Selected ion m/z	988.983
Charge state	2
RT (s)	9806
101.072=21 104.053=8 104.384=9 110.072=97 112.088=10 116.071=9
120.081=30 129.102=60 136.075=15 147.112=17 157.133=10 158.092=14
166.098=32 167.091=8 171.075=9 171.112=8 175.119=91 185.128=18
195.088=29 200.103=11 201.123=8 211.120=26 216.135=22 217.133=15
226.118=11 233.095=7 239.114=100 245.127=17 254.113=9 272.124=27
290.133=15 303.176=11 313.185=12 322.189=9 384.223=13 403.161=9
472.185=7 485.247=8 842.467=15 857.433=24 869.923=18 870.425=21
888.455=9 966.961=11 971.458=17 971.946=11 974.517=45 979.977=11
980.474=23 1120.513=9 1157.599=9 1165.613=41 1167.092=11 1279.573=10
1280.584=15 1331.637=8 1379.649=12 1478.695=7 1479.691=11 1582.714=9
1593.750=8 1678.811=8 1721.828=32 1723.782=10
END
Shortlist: {"HTPFFNGYRPQFYFR": "highly likely"}
Modified residues: none
Formula: C97H125N25O21
Theoretical neutral mass: 1975.9482 Da
Matched intensity: 49%
Source protein: Elongation factor Tu (tuf1, Q79G84)
Position in protein: 322-336
Taxon: Bordetella bronchiseptica
Precursor neutral mass: 1975.951 Da
Interpreted peaks: {"b2": 239.11, "H immonium": 110.07, "y1": 175.12, "y13-17": 1721.83, "F immonium": 120.08, "a2": 211.12, "y6": 857.43, "p-17(2+)": 980.47, "Q immonium": 101.07, "y13(2+) M+1": 870.43, "y13(2+)": 869.92, "int. PF": 245.13, "Y immonium": 136.08, "int. PF-28": 217.13, "y1-17": 158.09, "p-18(2+)": 979.98, "int. PQ": 226.12, "R-17 immonium": 112.09, "y2": 322.19, "b9": 1120.51, "y3": 485.25}

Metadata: Sample species: Bordetella bronchiseptica. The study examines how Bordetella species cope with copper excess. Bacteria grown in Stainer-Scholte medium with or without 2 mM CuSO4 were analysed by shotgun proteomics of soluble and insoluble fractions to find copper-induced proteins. Recorded for this sample: material: cells; medium: Stainer-Scholte medium. Digestion was done with trypsin. MS used: Q Exactive.